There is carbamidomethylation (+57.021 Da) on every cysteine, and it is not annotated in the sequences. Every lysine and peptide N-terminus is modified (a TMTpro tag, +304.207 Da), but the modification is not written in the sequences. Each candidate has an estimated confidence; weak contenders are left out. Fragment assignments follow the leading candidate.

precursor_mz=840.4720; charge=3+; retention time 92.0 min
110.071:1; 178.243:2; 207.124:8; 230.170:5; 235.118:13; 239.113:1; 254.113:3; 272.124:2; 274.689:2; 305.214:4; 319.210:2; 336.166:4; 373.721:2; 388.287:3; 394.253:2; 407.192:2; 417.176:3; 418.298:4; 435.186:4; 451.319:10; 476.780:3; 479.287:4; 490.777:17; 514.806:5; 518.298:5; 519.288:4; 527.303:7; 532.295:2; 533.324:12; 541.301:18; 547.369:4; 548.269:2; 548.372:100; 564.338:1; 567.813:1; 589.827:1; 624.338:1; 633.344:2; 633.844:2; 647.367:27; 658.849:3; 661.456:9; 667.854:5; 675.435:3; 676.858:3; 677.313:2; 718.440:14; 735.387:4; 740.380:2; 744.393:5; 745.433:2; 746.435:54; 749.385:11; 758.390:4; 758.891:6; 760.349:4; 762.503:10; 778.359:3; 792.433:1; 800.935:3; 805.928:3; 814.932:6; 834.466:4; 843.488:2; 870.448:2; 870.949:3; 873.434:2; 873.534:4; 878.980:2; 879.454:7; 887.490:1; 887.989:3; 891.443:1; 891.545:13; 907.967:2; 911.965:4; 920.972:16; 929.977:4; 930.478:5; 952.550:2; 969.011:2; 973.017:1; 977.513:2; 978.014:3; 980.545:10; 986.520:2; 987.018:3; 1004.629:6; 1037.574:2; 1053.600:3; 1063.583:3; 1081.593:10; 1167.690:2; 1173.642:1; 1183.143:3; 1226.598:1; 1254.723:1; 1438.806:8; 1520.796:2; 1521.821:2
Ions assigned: y1 +K at 451.319, y2 +P at 548.372, y2^2+ at 274.689, y3 +L at 661.456, y4 +T at 762.503, y5 +E at 891.545, y6 +I at 1004.629, y7 +Y at 1167.690, y8 +S at 1254.723, y10 +PS at 1438.806, y13^2+ +PHT at 887.490, b1 +L at 418.298, b2 +D at 533.324, b3 +N at 647.367, b4 +V at 746.435, b5 +P at 843.488, b6 +H at 980.545, b6^2+ at 490.777, b7 +T at 1081.593, b7^2+ at 541.301, b8^2+ +P at 589.827, b9^2+ +S at 633.344, b10^2+ +S at 676.858, b11^2+ +Y at 758.390, b12^2+ +I at 814.932, b13^2+ +E at 879.454, b14^2+ +T at 929.977, b15^2+ +L at 986.520, y5-H2O at 873.534, y13-NH3^2+ at 878.980, b7-H2O at 1063.583, b7-H2O^2+ at 532.295, b9-H2O^2+ at 624.338, b10-H2O^2+ at 667.854, b11-H2O^2+ at 749.385, b12-H2O^2+ at 805.928, b13-H2O^2+ at 870.448, b14-H2O^2+ at 920.972, b15-H2O^2+ at 977.513, b15-NH3^2+ at 978.014, a4 at 718.440, a6 at 952.550, a7 at 1053.600, precursor-H2O^3+ at 834.466, internal PH-CO at 207.124, internal PH at 235.118, internal HT at 239.113, internal PSS-H2O at 254.113, internal PSS at 272.124, internal PHT at 336.166, internal PSSY at 435.186, internal PSSYI at 548.269, internal PSSYIE at 677.313, immonium H at 110.071, cleaved tag at 305.214, b9^2+ iso1 at 633.844, b11^2+ iso1 at 758.891, b13-H2O^2+ iso1 at 870.949, y13^2+ iso1 at 887.989, b14^2+ iso1 at 930.478, b15^2+ iso1 at 987.018
Best candidate: LDNVPHTPSSYIETLPK (confidence 99%)
Modifications: only the fixed ones | Formula: C102[13C]14H185N23[15N]4O34 | Bonds covered: 16 of 16 | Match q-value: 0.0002 | Protein: Nucleosome assembly protein 1-like 4 (NAP1L4, Q99733) | Species: Homo sapiens | Precursor neutral mass: 2518.394 Da

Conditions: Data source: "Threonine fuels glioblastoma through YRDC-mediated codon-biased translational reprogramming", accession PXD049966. This one is from Homo sapiens. Conditions of this sample: strain: GSC456; material: glioblastoma stem cells; health: glioblastoma; fraction: 04. The protease used was trypsin. Acquired on Orbitrap Fusion Lumos with HCD.